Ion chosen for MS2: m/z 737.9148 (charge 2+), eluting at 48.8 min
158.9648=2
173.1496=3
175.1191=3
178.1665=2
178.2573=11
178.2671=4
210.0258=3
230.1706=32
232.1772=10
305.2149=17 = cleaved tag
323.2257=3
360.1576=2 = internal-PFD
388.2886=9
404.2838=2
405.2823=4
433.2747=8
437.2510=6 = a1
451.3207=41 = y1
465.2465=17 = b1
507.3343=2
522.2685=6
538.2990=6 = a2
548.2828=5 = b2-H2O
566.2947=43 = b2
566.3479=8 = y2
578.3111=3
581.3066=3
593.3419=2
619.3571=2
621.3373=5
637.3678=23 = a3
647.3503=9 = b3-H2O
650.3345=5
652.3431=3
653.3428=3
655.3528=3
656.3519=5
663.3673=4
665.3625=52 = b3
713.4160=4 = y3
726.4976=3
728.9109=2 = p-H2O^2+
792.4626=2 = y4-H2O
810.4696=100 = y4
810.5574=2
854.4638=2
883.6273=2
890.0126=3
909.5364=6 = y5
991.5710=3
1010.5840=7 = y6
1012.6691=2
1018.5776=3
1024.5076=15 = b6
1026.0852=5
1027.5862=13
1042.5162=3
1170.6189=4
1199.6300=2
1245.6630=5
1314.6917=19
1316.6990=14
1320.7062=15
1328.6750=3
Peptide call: [+304.2071]-C[+57.0215]TVPFDK[+304.2071]
Posterior probability: 0.99
Runners-up: none found
Modifications: a TMTpro tag on the N-terminus, carbamidomethylation on C1 and a TMTpro tag on K7; Calculated mass: 1473.8147 Da; Bond coverage: 6 of 6; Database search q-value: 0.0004; Protein: SRA stem-loop-interacting RNA-binding protein, mitochondrial (Slirp, Q9D8T7); Residues: 48-54; Protein's organism: Mus musculus; Neutral mass: 1473.815 Da; Order not shown by the fragments: none

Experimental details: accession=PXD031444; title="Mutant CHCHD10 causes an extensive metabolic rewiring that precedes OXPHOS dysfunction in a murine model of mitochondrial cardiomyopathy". The sample material stems from Mus musculus. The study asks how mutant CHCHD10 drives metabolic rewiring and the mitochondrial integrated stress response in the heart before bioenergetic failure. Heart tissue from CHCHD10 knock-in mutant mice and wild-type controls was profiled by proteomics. The sample: material: heart. The peptides result from digestion with trypsin. MS/MS on Orbitrap Fusion Lumos, fragmentation by HCD.